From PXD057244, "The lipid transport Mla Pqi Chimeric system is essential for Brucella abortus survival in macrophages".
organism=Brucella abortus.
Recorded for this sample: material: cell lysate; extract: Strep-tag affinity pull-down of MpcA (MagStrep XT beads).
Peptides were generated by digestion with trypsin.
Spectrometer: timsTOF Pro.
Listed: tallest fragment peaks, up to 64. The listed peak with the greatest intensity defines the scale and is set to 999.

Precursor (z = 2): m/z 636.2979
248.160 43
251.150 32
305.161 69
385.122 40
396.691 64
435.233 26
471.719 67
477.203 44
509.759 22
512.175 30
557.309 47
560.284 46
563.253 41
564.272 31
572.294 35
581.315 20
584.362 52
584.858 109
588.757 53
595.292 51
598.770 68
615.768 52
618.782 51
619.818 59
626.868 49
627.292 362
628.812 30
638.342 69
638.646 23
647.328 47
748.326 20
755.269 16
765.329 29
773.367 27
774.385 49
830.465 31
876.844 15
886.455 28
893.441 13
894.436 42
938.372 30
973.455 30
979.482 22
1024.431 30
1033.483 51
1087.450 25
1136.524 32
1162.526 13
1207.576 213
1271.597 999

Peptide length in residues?
Residue count: 10.

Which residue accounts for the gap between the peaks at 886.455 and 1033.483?
Subtraction gives 147.028, which matches the residue mass of methionine (M) with oxidation (147.035).

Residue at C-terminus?
Lysine (K).

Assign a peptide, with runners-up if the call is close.
HTM[+15.9949]LHEQMTK
Match probability: 0.99
Lower-ranked matches: nothing close

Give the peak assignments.
248.160: y_2, 435.233: b_4-CH4SO, 563.253: b_9++, 572.294: b_5-CH4SO, 627.292: precursor-H2O++, 765.329: b_6, 773.367: y_6, 886.455: y_7, 1024.431: b_8, 1033.483: y_8, 1271.597: precursor

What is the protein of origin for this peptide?
Citrate synthase (gltA, Q57CZ1), residues 111 to 120.